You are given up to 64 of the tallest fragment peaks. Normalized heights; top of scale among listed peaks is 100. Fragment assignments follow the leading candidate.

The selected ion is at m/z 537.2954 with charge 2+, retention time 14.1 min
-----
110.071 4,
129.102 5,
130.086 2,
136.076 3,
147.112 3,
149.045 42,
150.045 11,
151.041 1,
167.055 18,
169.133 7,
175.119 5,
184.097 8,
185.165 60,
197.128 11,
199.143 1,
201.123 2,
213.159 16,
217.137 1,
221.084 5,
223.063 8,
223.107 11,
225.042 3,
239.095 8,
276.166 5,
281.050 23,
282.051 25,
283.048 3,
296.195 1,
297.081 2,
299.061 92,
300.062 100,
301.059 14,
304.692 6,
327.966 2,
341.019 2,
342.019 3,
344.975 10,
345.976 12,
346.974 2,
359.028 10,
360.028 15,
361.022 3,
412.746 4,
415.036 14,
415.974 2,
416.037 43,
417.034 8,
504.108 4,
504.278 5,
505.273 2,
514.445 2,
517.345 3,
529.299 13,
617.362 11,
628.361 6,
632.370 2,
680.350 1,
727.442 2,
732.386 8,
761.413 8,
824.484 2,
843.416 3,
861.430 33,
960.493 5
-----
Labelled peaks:
ion	m/z
y1	175.119
y2	276.166
y3	504.278
y4	617.362
y5	732.386
y6	861.430
y7	960.493
b2	213.159
y6-H2O	843.416
a2	185.165
Suggested sequence: LVEDLK[Succinyl]TR - 0.99
Mods: succinylation on K6
Molecular formula: C46H80N12O17
Error: -0.2 ppm
Share of listed intensity explained: 20%
Bond coverage: 7 of 7
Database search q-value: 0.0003
Neutral mass: 1072.576 Da

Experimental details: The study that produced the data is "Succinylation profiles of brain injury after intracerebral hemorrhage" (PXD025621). The biological material was derived from Mus musculus. Recorded for this sample: strain: C57BL/6; material: brain tissue; treatment: sham (saline injection); time: 3 days after surgery; extract: succinyllysine-enriched peptides. Digestion of the proteins employed trypsin. Fragmentation: HCD; instrument: Q Exactive HF.